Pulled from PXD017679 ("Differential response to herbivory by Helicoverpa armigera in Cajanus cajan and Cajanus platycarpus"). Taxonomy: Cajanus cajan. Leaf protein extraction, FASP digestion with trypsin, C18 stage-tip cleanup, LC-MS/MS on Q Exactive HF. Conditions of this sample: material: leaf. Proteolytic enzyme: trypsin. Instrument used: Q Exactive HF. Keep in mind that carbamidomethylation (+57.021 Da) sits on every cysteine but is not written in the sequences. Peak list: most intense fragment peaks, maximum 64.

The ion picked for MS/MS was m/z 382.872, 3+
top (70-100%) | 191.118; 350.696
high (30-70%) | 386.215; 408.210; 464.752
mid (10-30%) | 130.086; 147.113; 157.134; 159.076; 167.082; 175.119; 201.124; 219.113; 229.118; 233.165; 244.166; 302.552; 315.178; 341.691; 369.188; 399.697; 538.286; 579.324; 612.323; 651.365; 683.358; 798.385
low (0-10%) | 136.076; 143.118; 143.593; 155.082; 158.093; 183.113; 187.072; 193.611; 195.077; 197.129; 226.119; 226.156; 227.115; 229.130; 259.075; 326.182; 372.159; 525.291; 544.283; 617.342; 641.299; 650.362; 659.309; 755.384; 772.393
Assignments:
y1 +R 175.119
y4 +PGG 386.215
y4^2 193.611
y6^2 +SR 315.178
y7^2 +A 350.696
y8^2 +D 408.210
y9^2 +I 464.752
y10^2 +F 538.286
b2 +AF 219.113
y1-NH3 158.093
y4-NH3 369.188
y5-NH3 525.291
y6-NH3 612.323
y7-NH3 683.358
y7-H2O^2 341.691
y8-NH3 798.385
y8-NH3^2 399.697
a2 191.118
PG internal 155.082
AS internal 159.076
DA internal 187.072
ID-CO internal 201.124
ID internal 229.118
Proposed peptide: AFIDASRPGGR
Reliability: very strong
Formula: C49H79N17O15; Matched intensity: 72%; Backbone bonds with an ion: 7 of 10; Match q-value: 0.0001; Species: Cajanus cajan; Neutral mass: 1145.594 Da; Order not fixed by the main ion series: S6-R7, P8-G10